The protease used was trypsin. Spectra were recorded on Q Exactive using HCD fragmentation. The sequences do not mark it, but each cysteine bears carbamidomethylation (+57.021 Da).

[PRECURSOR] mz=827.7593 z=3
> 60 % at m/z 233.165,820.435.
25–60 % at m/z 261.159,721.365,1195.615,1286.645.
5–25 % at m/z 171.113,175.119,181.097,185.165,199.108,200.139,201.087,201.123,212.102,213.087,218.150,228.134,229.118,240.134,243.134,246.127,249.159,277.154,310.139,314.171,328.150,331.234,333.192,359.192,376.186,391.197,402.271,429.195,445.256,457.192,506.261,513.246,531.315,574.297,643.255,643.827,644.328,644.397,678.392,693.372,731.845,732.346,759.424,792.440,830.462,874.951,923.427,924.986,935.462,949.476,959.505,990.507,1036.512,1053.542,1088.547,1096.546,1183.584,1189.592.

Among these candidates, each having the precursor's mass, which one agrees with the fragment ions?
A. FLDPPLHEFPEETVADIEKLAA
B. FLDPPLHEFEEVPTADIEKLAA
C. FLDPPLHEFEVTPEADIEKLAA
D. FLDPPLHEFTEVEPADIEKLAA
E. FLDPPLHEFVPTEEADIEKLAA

Result: E, FLDPPLHEFVPTEEADIEKLAA.

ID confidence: confident
Explained peaks: a2 at 233.165, b7 at 820.435, internal PPLHEF at 721.365, b2 at 261.159, b10 at 1195.615, y12 at 1286.645, y12++ iso1 at 644.328, b3 at 376.186, y19++ at 1053.542, internal PPLHE at 574.297, y12++ at 643.827, y10 at 1088.547, internal PT at 199.108, y5 at 531.315, y4 at 402.271, internal DPP at 310.139, internal PT-CO at 171.113, y7 at 759.424, a7 at 792.440, b9 at 1096.546, internal PTEE at 457.192, y8 at 830.462, y6 at 644.397, y9 at 959.505, internal LD-CO at 201.123, internal PT-H2O at 181.097, internal PTEEAD at 643.255, internal PPLH at 445.256, y11 at 1189.592, internal EADI at 429.195, internal LD at 229.118, internal PTE at 328.150, internal DP at 213.087, b8 at 949.476, internal HEFV at 513.246, internal EA at 201.087, internal IE at 243.134